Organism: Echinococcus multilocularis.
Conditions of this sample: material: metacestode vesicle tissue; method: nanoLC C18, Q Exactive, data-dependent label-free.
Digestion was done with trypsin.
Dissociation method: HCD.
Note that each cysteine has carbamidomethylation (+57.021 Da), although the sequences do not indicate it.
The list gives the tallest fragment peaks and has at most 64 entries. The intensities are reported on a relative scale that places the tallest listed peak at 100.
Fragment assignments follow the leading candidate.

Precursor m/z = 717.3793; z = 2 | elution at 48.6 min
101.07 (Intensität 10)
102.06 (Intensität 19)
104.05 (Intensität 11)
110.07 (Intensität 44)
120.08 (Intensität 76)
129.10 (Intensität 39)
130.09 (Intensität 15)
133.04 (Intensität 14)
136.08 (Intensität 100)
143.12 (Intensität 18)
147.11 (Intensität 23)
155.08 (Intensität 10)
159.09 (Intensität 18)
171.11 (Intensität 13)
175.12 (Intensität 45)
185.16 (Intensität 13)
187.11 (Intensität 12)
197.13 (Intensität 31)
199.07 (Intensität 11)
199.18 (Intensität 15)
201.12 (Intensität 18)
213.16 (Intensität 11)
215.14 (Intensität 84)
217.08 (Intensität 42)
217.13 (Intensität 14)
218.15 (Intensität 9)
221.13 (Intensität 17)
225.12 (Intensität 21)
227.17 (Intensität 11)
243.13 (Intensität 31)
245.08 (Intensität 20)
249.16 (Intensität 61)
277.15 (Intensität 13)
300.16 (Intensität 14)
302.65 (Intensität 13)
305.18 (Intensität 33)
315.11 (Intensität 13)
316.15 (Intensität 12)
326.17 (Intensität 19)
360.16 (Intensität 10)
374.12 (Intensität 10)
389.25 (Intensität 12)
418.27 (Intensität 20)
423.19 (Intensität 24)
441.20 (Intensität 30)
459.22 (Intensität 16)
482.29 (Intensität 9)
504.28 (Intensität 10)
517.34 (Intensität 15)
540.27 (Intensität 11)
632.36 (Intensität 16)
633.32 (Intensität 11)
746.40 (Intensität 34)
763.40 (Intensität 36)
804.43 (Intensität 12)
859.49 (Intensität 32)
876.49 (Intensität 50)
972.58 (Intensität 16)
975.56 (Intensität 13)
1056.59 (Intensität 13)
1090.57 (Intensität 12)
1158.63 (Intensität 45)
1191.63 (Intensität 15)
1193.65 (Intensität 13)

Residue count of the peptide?
13 amino acid residues.

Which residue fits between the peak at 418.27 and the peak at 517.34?
Observed 99.07, residue mass 99.07, matched to valine (V).

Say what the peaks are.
{"y1 +K": 147.11, "y2 +A": 218.15, "y3 +S": 305.18, "y4 +L": 418.27, "y5 +V": 517.34, "y6 +D": 632.36, "y7 +M": 763.40, "y8 +L": 876.49, "y9 +V": 975.56, "y11 +TD": 1191.63, "b2 +EL": 243.13, "y1-H2O": 129.10, "y1-NH3": 130.09, "y2-NH3": 201.12, "b2-H2O": 225.12, "b3-H2O": 326.17, "b4-H2O": 441.20, "b5-H2O": 540.27, "a1": 102.06, "a2": 215.14, "internal TDV": 316.15, "internal LMD": 360.16, "imm(M)": 104.05}

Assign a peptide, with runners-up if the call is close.
ELTDVLMDVLSAK, 0.99